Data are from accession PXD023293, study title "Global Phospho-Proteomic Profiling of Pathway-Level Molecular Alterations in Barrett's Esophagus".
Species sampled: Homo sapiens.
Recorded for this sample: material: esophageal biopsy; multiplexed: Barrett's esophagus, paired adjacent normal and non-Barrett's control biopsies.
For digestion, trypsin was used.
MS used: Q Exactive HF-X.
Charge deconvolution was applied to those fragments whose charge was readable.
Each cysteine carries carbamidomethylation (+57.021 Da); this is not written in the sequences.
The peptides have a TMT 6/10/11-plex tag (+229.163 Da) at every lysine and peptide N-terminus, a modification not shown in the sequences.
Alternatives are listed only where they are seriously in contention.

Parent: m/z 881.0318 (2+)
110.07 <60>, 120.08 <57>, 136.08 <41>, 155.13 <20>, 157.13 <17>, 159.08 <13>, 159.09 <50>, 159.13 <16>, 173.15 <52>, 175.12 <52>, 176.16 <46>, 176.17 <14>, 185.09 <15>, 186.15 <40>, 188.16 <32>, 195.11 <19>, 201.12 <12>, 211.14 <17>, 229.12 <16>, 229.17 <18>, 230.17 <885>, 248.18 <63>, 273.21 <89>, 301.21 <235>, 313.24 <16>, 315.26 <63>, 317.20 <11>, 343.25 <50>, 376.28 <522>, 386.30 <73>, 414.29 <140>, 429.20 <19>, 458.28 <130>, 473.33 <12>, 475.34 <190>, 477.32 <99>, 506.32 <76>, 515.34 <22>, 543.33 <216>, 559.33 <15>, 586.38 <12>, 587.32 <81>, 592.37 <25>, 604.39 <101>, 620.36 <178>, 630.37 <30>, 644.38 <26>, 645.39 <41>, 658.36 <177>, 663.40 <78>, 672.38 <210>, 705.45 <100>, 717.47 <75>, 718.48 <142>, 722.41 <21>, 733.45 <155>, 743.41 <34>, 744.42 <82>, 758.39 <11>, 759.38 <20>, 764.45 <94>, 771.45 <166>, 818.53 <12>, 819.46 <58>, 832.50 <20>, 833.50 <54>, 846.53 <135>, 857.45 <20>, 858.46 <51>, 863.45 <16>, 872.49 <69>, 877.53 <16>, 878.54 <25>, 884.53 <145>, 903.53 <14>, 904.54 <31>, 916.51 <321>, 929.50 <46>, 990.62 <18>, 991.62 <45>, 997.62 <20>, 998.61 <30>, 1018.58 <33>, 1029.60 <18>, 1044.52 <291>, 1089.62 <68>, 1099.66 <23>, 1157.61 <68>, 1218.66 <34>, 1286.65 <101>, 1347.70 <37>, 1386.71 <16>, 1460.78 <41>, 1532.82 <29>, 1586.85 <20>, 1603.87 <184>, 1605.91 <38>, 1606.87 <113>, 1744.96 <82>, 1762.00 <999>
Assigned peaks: {"y1 +K": 376.28, "y2 +T": 477.32, "y3 +W": 663.40, "y4 +T": 764.45, "y5 +I": 877.53, "y6 +L": 990.62, "b1 +I": 343.25, "b2 +D": 458.28, "b3 +E": 587.32, "b4 +A": 658.36, "b5 +I": 771.45, "b6 +L": 884.53, "b7 +I": 997.62, "y3-H2O": 645.39, "a1": 315.26, "a3": 559.33, "a4": 630.37, "internal-DEAI": 429.20, "W immonium": 159.09, "intact tag": 230.17}
Top hit: IDEAILITWTK - firm, 99%
PTMs: only the fixed ones; Calculated monoisotopic mass: 1760.0490 Da; Error: +0.0 ppm; Bonds covered: 10 of 10; Protein: Hexokinase-1 (HK1, P19367)